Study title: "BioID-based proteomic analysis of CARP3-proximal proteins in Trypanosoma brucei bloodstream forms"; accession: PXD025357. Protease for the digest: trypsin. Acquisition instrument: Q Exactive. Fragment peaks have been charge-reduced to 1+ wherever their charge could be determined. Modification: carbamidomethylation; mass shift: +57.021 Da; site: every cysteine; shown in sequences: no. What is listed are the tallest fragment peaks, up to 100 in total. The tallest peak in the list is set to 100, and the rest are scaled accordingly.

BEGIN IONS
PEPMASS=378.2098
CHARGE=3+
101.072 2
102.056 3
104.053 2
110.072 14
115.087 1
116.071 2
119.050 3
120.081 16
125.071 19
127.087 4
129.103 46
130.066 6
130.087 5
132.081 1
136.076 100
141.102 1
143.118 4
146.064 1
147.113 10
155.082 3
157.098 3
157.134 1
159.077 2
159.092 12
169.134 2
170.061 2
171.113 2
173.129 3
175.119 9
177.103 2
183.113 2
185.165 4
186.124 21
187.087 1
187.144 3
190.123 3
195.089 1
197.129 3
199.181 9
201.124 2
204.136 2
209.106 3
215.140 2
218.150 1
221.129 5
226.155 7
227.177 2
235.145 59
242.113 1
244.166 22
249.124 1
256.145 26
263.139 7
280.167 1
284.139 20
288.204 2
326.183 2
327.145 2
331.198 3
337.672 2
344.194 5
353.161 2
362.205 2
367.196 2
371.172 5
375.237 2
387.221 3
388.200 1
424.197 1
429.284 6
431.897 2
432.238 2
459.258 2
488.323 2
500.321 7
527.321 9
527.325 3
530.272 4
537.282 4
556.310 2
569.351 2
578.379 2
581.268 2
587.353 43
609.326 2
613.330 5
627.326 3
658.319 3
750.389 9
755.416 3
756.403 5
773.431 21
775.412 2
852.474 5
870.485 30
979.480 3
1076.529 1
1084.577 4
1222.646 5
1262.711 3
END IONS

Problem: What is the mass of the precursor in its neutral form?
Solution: M = (m/z − 1.00728) × 3 = 1131.608 Da.

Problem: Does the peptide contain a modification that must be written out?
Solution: No, there is none to report.

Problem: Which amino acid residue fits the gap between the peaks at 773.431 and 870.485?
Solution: Subtraction gives 97.054, which matches the residue mass of proline (P) (97.053).

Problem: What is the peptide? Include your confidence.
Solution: YVPWSAGKPK (prob. 0.99)

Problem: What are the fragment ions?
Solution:
  147.113 y1+
  244.166 y2+
  429.284 y4+
  500.321 y5+
  587.353 y6+
  773.431 y7+
  387.221 y7++
  870.485 y8+
  263.139 b2+
  129.103 y1-H2O+
  130.087 y1-NH3+
  226.155 y2-H2O+
  755.416 y7-H2O+
  756.403 y7-NH3+
  852.474 y8-H2O+
  235.145 a2+
  159.077 internal SA
  169.134 internal VP-CO
  186.124 internal GK
  197.129 internal VP
  256.145 internal PW-CO
  284.139 internal PW
  344.194 internal SAGK
  353.161 internal PWS-H2O
  371.172 internal PWS
  627.326 internal PWSAGK
  136.076 Y immonium
  159.092 W immonium

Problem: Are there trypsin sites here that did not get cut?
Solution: The peptide contains none.

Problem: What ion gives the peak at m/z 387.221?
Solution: m/z 387.221: y7++, the last 7 residues (WSAGKPK), charge 2+.